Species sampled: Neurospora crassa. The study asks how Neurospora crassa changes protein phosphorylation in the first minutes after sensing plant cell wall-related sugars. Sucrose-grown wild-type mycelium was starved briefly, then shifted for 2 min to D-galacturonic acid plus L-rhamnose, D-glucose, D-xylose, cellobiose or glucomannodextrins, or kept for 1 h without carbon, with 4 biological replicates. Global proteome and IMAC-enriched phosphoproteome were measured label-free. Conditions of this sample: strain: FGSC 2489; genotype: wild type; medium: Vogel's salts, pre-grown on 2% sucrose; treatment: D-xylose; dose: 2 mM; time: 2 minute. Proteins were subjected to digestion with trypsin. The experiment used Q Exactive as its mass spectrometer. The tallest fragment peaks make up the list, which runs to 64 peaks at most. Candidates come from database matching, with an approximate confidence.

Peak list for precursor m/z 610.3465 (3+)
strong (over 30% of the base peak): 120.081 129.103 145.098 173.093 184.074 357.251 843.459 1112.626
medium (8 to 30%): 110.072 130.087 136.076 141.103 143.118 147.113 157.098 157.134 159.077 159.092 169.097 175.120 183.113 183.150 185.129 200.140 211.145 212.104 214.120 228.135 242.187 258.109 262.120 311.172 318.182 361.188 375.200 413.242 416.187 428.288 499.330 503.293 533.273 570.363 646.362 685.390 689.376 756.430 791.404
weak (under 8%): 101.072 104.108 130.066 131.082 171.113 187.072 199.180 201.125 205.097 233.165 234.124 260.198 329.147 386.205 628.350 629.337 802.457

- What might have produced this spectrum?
  TAVNFLINLSADAAAPIK (almost certain)

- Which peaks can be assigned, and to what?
  120.081 (immonium F), 129.103 (y1-H2O), 130.087 (y1-NH3), 145.098 (a2), 147.113 (y1), 173.093 (b2), 214.120 (internal-AAA), 242.187 (y2-H2O), 258.109 (internal-ADA), 260.198 (y2), 311.172 (internal-AAAP), 329.147 (internal-ADAA), 357.251 (y3), 361.188 (internal-VNF), 386.205 (b4), 428.288 (y4), 499.330 (y5), 533.273 (b5), 570.363 (y6), 628.350 (b6-H2O), 629.337 (b6-NH3), 646.362 (b6), 685.390 (y7), 756.430 (y8), 843.459 (y9)

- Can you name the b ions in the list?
  b2, b4, b5 and b6.

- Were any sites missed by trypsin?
  None were missed.